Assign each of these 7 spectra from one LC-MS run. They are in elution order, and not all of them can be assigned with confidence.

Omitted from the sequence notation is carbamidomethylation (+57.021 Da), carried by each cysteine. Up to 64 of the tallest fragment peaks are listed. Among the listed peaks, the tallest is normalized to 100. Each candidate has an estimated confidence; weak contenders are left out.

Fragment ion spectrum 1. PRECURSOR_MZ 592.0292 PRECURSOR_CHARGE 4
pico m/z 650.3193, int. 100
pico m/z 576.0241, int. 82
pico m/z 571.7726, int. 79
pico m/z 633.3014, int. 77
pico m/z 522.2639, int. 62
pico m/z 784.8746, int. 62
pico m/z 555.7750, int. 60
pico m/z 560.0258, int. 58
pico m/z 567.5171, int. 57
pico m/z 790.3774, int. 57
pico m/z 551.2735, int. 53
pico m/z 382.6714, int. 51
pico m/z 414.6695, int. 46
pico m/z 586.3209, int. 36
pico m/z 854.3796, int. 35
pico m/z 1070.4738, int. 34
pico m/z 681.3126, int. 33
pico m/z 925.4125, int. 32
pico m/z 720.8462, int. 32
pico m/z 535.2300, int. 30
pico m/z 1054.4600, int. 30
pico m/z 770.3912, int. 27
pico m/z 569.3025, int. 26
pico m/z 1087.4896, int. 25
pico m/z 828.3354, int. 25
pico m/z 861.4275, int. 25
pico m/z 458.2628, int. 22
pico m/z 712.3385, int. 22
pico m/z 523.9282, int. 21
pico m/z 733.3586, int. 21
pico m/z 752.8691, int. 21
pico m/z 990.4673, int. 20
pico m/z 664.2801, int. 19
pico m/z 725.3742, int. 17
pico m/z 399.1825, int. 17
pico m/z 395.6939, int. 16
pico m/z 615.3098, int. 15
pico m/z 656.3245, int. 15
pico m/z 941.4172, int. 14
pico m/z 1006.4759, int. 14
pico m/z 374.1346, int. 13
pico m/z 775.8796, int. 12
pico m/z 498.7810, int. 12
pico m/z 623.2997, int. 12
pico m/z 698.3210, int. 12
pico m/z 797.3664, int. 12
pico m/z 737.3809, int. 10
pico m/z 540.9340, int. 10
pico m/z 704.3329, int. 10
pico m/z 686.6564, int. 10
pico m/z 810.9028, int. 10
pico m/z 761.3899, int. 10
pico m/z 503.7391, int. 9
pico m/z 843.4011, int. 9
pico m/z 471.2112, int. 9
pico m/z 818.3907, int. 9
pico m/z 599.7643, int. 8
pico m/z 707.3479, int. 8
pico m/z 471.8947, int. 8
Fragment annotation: y6(2+) 399.18, y7 +G 854.38, y8 +A 925.41, y9 +E 1054.46, b7 828.34, b7(2+) 414.67, b8 +I 941.42, b8(2+) 471.21, b11(2+) +EKL 656.32, b12(2+) +E 720.85, b14(2+) +AG 784.87, y12-NH3(2+) 704.33, b5-NH3 535.23, b12-NH3(2+) 712.34
Peptide call: KDHGNEM[+15.9949]IEKLEAGMQDM[+31.9898]LK
Assignment confidence: 25%
Close rivals: KDHGNEM[+15.9949]IEKLEAGM[+31.9898]QDMLK (10%)

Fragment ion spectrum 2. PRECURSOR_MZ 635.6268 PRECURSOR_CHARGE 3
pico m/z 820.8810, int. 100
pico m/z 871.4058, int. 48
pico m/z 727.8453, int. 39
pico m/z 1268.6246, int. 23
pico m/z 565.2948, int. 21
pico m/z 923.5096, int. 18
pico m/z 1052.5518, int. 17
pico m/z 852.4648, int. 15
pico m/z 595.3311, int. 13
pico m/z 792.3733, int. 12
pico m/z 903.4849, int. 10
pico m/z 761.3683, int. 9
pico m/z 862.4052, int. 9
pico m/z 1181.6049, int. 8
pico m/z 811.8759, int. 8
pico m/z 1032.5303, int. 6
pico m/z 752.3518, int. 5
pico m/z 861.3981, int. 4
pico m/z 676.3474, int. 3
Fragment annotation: y5 595.33, y7 +KE 852.46, y8 +A 923.51, y9 +E 1052.55, y10 +E 1181.60, y11 +S 1268.62, y13(2+) +GE 727.85, y14(2+) +E 792.37, y15(2+) +G 820.88, y16(2+) +T 871.41, y15-H2O(2+) 811.88, y16-H2O(2+) 862.41
Peptide call: YTGEGESEEAKEGMFVK[+14.0157]
Assignment confidence: 30%
Close rivals: YTGEGESEEAKE[+14.0157]GMFVK (15%); YTGEGESEEAK[+14.0157]EGMFVK (15%)

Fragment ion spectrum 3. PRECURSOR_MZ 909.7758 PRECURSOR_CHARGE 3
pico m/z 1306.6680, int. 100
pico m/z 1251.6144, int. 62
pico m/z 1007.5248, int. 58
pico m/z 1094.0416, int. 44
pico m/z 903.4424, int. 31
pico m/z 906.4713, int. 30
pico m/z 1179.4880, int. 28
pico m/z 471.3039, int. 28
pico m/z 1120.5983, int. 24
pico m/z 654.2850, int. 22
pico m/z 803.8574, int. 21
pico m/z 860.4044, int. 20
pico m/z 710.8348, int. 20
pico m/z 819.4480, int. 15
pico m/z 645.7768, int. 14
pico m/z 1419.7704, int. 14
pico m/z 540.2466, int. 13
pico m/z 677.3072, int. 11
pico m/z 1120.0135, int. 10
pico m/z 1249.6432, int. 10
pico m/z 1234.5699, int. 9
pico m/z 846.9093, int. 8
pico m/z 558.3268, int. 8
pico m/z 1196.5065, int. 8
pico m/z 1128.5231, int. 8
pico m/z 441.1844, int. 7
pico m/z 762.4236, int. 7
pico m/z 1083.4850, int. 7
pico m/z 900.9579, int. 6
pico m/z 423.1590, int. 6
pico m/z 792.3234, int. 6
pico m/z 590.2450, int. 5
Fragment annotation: y5 558.33, y7 +GF 762.42, y8 +G 819.45, y9 +S 906.47, y10 +T 1007.52, y11 +I 1120.60, y12 +E 1249.64, y13 +G 1306.67, y14 +I 1419.77, y21(2+) 1094.04, y24(2+) +SEV 1251.61, b5 540.25, b6 +H 677.31, b7 +D 792.32, b11 1179.49, b11(2+) 590.25, b12(2+) +K 654.29, b13(2+) +I 710.83, b15(2+) +GE 803.86, b16(2+) +I 860.40, b22(2+) 1128.52, b4-H2O 423.16, b12-NH3(2+) 645.78, b22-NH3(2+) 1120.01, precursor-H2O(3+) 903.44
Peptide call: SHSEVHDESGNKIGEITSGGFSPNLK picked at isotope +1
Assignment confidence: 99%
Modifications: none
Theoretical neutral mass: 2725.2944 Da
Intensity explained: 89%
Cleavages seen: 15 of 25
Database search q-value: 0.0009

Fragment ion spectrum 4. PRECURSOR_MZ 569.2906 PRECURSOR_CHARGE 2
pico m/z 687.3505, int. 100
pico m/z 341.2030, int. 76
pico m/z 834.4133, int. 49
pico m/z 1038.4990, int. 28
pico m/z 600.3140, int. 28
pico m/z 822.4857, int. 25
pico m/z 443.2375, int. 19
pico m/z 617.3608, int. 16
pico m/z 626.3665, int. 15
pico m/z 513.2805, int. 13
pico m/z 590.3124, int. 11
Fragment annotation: y5 513.28, y6 +S 600.31, y7 +S 687.35, y8 +F 834.41, y10 +GF 1038.50
Peptide call: VGFFSSGP[+15.9949]PAR
Assignment confidence: 35%
Close rivals: VGFFSSGPP[+15.9949]AR (35%)

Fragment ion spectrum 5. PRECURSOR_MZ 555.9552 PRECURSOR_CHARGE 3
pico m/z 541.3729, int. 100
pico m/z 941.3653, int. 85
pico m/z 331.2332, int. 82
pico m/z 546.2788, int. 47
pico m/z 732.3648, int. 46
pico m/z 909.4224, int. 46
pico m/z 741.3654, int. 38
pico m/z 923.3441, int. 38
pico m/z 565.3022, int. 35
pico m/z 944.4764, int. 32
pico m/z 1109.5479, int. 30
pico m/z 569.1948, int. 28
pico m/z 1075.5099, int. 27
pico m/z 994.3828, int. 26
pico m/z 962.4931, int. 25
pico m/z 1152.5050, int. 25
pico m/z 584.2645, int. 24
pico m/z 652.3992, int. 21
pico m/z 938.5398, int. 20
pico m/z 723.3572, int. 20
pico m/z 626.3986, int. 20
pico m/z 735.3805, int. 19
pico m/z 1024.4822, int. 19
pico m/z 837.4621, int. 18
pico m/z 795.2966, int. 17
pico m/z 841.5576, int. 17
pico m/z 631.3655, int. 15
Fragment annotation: y3 +ALK 331.23, y5 +PI 541.37, y9 962.49, y10 +F 1109.55, y14(2+) 741.37, y6-NH3 652.40, y9-H2O 944.48, y10-H2O(2+) 546.28, y14-H2O(2+) 732.36
Peptide call: LASGEVFGPDQPIALK and an aluminium ion in place of three protons (+23.958 Da), position not fixed by the fragments
Assignment confidence: 40%

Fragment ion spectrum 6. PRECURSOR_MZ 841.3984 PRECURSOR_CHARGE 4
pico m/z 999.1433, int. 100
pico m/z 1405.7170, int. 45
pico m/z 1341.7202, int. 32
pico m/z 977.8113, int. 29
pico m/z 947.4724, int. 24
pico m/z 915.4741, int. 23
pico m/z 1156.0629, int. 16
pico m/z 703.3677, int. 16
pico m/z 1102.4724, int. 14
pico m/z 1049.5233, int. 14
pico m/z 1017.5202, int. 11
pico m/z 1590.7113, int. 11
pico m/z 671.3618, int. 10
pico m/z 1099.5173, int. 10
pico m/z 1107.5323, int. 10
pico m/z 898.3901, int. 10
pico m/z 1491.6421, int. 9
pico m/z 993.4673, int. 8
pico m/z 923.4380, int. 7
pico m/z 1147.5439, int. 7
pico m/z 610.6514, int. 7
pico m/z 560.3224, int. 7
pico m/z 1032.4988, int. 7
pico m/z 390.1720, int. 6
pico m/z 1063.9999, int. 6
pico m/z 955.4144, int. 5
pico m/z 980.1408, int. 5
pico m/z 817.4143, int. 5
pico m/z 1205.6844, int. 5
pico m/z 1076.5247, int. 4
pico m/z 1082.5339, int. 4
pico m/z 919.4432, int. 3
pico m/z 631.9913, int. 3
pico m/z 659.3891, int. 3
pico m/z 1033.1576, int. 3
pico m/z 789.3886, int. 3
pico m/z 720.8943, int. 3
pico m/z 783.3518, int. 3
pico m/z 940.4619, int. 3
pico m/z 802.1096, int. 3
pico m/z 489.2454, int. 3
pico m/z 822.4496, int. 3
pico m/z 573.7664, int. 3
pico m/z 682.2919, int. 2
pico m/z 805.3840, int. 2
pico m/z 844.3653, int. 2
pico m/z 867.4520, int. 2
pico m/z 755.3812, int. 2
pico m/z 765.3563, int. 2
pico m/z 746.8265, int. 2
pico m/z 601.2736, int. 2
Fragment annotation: nothing assigned
Peptide call: no confident match

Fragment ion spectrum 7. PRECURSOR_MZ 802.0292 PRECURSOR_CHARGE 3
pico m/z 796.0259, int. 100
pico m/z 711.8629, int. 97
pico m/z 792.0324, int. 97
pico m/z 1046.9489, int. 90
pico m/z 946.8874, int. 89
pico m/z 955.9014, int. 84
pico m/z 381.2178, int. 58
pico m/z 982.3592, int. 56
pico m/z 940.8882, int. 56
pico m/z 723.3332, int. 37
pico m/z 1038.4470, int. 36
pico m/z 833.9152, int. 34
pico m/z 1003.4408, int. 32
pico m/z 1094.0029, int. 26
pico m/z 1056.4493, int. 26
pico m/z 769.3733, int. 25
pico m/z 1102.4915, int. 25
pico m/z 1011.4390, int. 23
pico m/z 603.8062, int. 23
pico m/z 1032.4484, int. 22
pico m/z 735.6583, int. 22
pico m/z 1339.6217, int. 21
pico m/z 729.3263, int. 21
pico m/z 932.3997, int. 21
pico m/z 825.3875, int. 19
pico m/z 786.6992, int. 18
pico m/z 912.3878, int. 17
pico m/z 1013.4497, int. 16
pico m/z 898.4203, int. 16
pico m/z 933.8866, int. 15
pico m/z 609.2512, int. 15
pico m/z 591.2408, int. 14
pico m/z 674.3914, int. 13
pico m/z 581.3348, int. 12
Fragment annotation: y3 +SFK 381.22, y5 +SI 581.33, y11(2+) 711.86, y12(2+) +D 769.37, y13(2+) +E 833.92, y14(2+) +E 898.42, y18(2+) 1102.49, b6 609.25, b9 +EED 982.36, b15(2+) 912.39, b16(2+) +S 955.90, y13-NH3(2+) 825.39, b6-H2O 591.24, b16-H2O(2+) 946.89, b17-H2O(2+) 1003.44, b18-H2O(2+) 1046.95, precursor-H2O(3+) 796.03
Peptide call: SIPSAEEEDFNYRFNSISFK plus an aluminium ion in place of three protons (+23.958 Da), site not determined
Assignment confidence: 40%

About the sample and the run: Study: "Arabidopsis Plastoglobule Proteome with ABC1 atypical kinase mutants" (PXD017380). The sample was taken from Arabidopsis thaliana. The study asks how loss of ABC1 atypical kinases changes the protein composition of chloroplast plastoglobules and thylakoids in Arabidopsis. Wild type and null mutants abc1k1, abc1k3 and abc1k6 were grown on soil, and plastoglobule and thylakoid proteins were separated on two gels (biological replicates). Each lane was cut into gel slices and analysed by label-free LC-MS/MS. Recorded for this sample: strain: Col-0; time: 2.5 weeks growth; medium: soil, 16 hour photoperiod. Enzyme used for proteolysis: trypsin. Which instrument? Q Exactive.